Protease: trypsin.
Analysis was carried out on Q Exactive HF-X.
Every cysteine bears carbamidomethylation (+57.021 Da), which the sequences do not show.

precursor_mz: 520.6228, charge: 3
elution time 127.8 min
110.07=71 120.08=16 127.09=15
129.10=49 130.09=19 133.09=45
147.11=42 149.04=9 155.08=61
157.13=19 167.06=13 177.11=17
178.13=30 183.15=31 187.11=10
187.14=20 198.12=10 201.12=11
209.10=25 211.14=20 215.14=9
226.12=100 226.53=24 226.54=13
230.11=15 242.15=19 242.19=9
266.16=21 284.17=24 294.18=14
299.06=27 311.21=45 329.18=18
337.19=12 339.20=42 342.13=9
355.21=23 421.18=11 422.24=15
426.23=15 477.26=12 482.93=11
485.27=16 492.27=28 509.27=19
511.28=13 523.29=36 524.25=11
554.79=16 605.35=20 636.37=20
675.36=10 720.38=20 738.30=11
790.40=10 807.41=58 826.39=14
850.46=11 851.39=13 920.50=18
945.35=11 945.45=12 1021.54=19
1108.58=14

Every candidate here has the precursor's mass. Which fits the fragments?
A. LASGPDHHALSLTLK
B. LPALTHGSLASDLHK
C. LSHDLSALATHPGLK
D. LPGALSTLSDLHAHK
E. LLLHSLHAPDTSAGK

D fits best. Matching b and y ions: 3 for A, 4 for B, 2 for C, 15 for D and 1 for E.

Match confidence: 99%
Peak identities:
y1 147.11
y2 284.17
y3 355.21
y4 492.27
y5 605.35
y6 720.38
y7 807.41
y8 920.50
y9 1021.54
y9(2+) 511.28
y10 1108.58
y10(2+) 554.79
y13(2+) 675.36
y14(3+) 482.93
b2 211.14
b4 339.20
y1-18 129.10
y1-17 130.09
y2-18 266.16
a2 183.15
a4 311.21
PGA internal 226.12
GAL internal 242.15
GALS internal 329.18
PGALS internal 426.23
imm H 110.07